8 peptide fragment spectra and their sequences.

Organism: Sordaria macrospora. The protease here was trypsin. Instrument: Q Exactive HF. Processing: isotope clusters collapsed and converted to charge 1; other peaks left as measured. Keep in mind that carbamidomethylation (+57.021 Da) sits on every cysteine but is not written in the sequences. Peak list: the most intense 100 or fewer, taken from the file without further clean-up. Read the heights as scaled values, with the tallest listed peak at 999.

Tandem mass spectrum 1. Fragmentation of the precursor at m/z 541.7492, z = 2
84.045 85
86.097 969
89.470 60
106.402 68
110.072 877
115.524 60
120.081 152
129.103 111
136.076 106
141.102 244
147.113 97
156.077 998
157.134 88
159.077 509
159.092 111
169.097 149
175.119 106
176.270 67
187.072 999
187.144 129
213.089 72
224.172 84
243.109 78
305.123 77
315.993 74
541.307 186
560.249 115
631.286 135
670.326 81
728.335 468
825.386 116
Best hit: DAAPPAGPYSH (very high)
Formula: C48H67N13O16 | Bonds covered: 7 of 10 | Taxon: Sordaria macrospora | Precursor neutral mass: 1081.484 Da
Explained peaks: 156.077 = y1 | 243.109 = y2 | 560.249 = y5 | 631.286 = y6 | 728.335 = y7 | 825.386 = y8 | 187.072 = b2 | 159.077 = a2 | 141.102 = internal AP-CO | 169.097 = internal AP | 110.072 = H immonium | 136.076 = Y immonium

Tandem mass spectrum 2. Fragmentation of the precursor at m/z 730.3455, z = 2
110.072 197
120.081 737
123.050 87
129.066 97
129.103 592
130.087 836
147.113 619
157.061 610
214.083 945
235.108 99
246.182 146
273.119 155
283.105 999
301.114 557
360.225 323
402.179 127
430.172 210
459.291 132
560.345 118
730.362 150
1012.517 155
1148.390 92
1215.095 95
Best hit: (fo)-GAGSFADEHTVNVK (high)
Formula: C62H94N18O23 | Bonds covered: 9 of 13 | Taxon: Sordaria macrospora | Precursor neutral mass: 1458.676 Da
Explained peaks: 147.113 = y1 | 246.182 = y2 | 360.225 = y3 | 459.291 = y4 | 560.345 = y5 | 1012.517 = y9 | 157.061 = b2 | 214.083 = b3 | 301.114 = b4 | 129.103 = y1-H2O | 130.087 = y1-NH3 | 283.105 = b4-H2O | 430.172 = b5-H2O | 129.066 = a2 | 273.119 = a4 | 235.108 = internal SF | 110.072 = H immonium | 120.081 = F immonium

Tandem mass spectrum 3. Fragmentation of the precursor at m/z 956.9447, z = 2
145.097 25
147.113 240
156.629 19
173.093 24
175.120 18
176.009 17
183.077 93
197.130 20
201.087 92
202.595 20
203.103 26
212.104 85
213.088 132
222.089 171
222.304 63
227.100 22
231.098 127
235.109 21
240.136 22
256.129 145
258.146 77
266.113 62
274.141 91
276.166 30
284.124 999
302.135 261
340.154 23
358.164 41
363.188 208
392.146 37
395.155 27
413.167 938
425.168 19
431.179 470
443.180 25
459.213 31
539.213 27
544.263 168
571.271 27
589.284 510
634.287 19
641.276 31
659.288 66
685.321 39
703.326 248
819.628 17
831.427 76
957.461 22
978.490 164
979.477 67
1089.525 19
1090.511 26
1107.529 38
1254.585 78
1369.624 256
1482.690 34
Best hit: (fo)-TATEIDFEFKNPESEK (high)
Formula: C84H125N19O32 | Bonds covered: 12 of 15 | Taxon: Sordaria macrospora | Precursor neutral mass: 1911.875 Da
Explained peaks: 147.113 = y1 | 363.188 = y3 | 589.284 = y5 | 703.326 = y6 | 831.427 = y7 | 978.490 = y8 | 1107.529 = y9 | 1254.585 = y10 | 1369.624 = y11 | 685.321 = y11^2 | 201.087 = b2 | 302.135 = b3 | 431.179 = b4 | 544.263 = b5 | 659.288 = b6 | 258.146 = y2-H2O | 571.271 = y5-H2O | 1089.525 = y9-H2O | 1090.511 = y9-NH3 | 183.077 = b2-H2O | 284.124 = b3-H2O | 413.167 = b4-H2O | 641.276 = b6-H2O | 173.093 = a2 | 274.141 = a3 | 203.103 = internal TE-CO | 212.104 = internal NP | 213.088 = internal TE-H2O | 231.098 = internal TE | 358.164 = internal EID | 392.146 = internal DFE | 443.180 = internal PESE | 539.213 = internal DFEF

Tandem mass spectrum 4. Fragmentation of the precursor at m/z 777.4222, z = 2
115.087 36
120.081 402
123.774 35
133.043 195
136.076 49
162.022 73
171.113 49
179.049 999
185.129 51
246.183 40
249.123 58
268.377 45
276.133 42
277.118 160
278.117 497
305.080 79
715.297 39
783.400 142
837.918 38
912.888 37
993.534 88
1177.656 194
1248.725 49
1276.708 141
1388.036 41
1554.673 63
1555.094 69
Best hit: LTAERPDPILAVVC (high)
Formula: C68H116N18O21S | Bonds covered: 5 of 13 | Taxon: Sordaria macrospora | Precursor neutral mass: 1552.830 Da
Explained peaks: 179.049 = y1 | 278.117 = y2 | 783.400 = b7 | 993.534 = b9 | 1177.656 = b11 | 171.113 = internal AV | 185.129 = internal LA | 133.043 = C(cam) immonium

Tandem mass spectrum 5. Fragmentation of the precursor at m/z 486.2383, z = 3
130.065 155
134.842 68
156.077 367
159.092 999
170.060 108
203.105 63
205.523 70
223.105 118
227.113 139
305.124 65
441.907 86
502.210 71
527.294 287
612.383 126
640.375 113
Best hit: LREQIWEM(ox)QAH (high)
Formula: C63H97N19O19S | Bonds covered: 5 of 10 | Taxon: Sordaria macrospora | Precursor neutral mass: 1455.693 Da
Explained peaks: 156.077 = y1 | 227.113 = y2 | 502.210 = y4 | 527.294 = b4 | 640.375 = b5 | 612.383 = a5 | 159.092 = W immonium

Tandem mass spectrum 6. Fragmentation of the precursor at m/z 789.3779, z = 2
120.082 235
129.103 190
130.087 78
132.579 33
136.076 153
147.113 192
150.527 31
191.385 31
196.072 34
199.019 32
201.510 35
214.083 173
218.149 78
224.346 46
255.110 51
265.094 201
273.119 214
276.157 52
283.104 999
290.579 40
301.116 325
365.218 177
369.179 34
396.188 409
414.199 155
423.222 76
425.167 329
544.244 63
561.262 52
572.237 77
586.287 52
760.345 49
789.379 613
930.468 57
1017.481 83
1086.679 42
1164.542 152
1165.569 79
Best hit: (fo)-ANSLFSGLSSYFEK (high)
Formula: C72H104N16O24 | Bonds covered: 10 of 13 | Taxon: Sordaria macrospora | Precursor neutral mass: 1576.741 Da
Explained peaks: 147.113 = y1 | 276.157 = y2 | 423.222 = y3 | 586.287 = y4 | 760.345 = y6 | 930.468 = y8 | 1017.481 = y9 | 1164.542 = y10 | 214.083 = b2 | 301.116 = b3 | 414.199 = b4 | 561.262 = b5 | 129.103 = y1-H2O | 130.087 = y1-NH3 | 196.072 = b2-H2O | 283.104 = b3-H2O | 396.188 = b4-H2O | 544.244 = b5-NH3 | 273.119 = a3 | 789.379 = p^2 | 120.082 = F immonium | 136.076 = Y immonium

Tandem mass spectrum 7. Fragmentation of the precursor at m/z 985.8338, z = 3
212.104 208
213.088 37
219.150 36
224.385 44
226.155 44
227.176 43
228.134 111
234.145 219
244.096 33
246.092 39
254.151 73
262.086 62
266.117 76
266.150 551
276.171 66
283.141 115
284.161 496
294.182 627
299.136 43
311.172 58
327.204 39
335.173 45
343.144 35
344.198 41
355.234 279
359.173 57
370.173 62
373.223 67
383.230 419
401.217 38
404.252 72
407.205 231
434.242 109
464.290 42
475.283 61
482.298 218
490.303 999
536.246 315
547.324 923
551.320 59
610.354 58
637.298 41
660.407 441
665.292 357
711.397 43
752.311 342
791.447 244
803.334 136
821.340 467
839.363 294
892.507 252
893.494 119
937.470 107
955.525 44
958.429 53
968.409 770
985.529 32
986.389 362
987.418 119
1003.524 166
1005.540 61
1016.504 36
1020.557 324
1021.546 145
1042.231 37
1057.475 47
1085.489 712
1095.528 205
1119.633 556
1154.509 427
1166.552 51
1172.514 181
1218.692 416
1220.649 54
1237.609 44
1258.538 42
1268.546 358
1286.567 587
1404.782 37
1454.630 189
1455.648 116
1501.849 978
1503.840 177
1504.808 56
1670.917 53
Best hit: (fo)-QLHEESSFVSNPAPSVVVQTMLGPVFK (high)
Formula: C133H207N33O41S | Bonds covered: 19 of 26 | Taxon: Sordaria macrospora | Precursor neutral mass: 2954.480 Da
Explained peaks: 294.182 = y2 | 490.303 = y4 | 547.324 = y5 | 660.407 = y6 | 791.447 = y7 | 892.507 = y8 | 1020.557 = y9 | 1119.633 = y10 | 1218.692 = y11 | 1404.782 = y13 | 1501.849 = y14 | 407.205 = b3 | 536.246 = b4 | 665.292 = b5 | 752.311 = b6 | 839.363 = b7 | 1085.489 = b9 | 1172.514 = b10 | 1286.567 = b11 | 276.171 = y2-H2O | 1003.524 = y9-NH3 | 821.340 = b7-H2O | 968.409 = b8-H2O | 1154.509 = b10-H2O | 1268.546 = b11-H2O | 637.298 = a5 | 212.104 = internal NP | 228.134 = internal VQ | 254.151 = internal GPV | 266.150 = internal PAP | 283.141 = internal NPA | 284.161 = internal PSV | 299.136 = internal SNP | 327.204 = internal VVQ | 344.198 = internal PVF | 370.173 = internal SNPA | 383.230 = internal PSVV | 401.217 = internal GPVF | 482.298 = internal PSVVV | 551.320 = internal PAPSVV | 610.354 = internal PSVVVQ

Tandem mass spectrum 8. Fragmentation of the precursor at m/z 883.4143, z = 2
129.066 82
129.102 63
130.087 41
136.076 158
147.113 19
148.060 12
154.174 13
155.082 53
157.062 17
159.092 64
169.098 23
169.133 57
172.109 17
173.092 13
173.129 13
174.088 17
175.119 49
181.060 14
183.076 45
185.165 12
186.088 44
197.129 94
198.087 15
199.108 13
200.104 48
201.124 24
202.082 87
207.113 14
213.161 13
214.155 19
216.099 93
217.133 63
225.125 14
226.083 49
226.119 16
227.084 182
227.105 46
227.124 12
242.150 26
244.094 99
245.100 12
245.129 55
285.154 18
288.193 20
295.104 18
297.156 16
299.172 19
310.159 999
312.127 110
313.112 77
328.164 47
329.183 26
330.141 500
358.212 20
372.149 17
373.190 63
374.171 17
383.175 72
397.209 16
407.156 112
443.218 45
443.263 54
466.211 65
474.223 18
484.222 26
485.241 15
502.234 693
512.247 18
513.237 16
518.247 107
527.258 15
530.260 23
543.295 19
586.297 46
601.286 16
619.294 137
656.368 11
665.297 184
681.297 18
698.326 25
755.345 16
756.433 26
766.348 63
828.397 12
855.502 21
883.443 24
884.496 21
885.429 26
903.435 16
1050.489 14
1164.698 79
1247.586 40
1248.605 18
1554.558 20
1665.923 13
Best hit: NSQISWGGGLTYK(bio)E (high)
Formula: C78H116N20O25S | Bonds covered: 9 of 13 | Taxon: Sordaria macrospora | Precursor neutral mass: 1764.814 Da
Explained peaks: 148.060 = y1 | 502.234 = y2 | 665.297 = y3 | 766.348 = y4 | 1050.489 = y8 | 202.082 = b2 | 330.141 = b3 | 443.218 = b4 | 530.260 = b5 | 484.222 = y2-H2O | 312.127 = b3-H2O | 313.112 = b3-NH3 | 512.247 = b5-H2O | 513.237 = b5-NH3 | 698.326 = b6-H2O | 755.345 = b7-H2O | 1247.586 = b12-NH3 | 174.088 = a2 | 285.154 = internal GGGL | 329.183 = internal SQI | 619.294 = internal TYK(bio) | 136.076 = Y immonium | 159.092 = W immonium